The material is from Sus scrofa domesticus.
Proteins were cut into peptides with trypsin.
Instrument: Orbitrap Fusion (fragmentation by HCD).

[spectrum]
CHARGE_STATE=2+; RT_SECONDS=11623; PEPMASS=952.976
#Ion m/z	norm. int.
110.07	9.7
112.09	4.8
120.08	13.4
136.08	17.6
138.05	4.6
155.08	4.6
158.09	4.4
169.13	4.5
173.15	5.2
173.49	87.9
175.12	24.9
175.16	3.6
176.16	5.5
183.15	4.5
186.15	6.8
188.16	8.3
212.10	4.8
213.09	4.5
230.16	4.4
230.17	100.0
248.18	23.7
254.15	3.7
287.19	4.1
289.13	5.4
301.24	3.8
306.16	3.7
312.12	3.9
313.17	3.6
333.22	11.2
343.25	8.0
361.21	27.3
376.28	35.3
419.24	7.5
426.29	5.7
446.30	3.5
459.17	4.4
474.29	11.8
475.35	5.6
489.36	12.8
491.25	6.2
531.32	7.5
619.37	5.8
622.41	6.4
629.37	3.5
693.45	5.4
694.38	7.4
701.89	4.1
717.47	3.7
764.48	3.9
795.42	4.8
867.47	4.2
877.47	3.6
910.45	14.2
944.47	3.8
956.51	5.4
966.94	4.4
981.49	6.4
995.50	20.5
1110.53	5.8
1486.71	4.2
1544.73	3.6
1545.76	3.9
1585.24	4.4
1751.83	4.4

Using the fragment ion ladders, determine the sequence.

Precursor: m/z 952.976; charge: 2+; neutral mass: 1903.937 Da.

With water plus a proton (19.018) as the starting point, the y ladder from the C-terminus reads:
y1 175.12: +156.10 = R
y2 306.16: +131.04 = M
y3 419.24: +113.08 = L/I
y 995.50: +576.26 = unidentified residues
y 1110.53: +115.03 = D
y 1544.73: +434.20 = unidentified residues
From the last y ion up to MH+: 360.21 = M with the terminal +229.16

b series (read from the N-terminus; start 1.007, a proton):
b1 361.21: +360.20 = M with the terminal +229.16
b2 474.29: +113.08 = L/I
b3 531.32: +57.03 = G
b4 694.38: +163.06 = Y
b5 795.42: +101.04 = T
b6 910.45: +115.03 = D
b7 981.49: +71.04 = A
b 1486.71: +505.22 = unidentified residues
From the last b ion to the whole peptide (MH+ - H2O): 400.22 = unidentified residues

From these steps alone: (tmt)-MLGYTDA[gap 505.22]LMR. Leu and Ile weigh the same, so both are written L.

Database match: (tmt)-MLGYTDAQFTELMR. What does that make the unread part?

Gap 505.22 -> QFTE (505.217)
Calculated mass 1903.937 Da; observed 1903.937 Da.

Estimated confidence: very strong, 99%
Explained peaks:
| m/z | ion |
|---|---|
| 175.12 | y1+ |
| 306.16 | y2+ |
| 419.24 | y3+ |
| 995.50 | y8+ |
| 1110.53 | y9+ |
| 1544.73 | y13+ |
| 361.21 | b1+ |
| 474.29 | b2+ |
| 531.32 | b3+ |
| 694.38 | b4+ |
| 795.42 | b5+ |
| 910.45 | b6+ |
| 981.49 | b7+ |
| 1486.71 | b11+ |
| 158.09 | y1-NH3+ |
| 289.13 | y2-NH3+ |
| 333.22 | a1+ |
| 446.30 | a2+ |
| 944.47 | p-NH3++ |
| 491.25 | int(FTEL) |
| 112.09 | Imm-R-NH3 |
| 120.08 | Imm-F |
| 136.08 | Imm-Y |
| 230.17 | cleaved tag |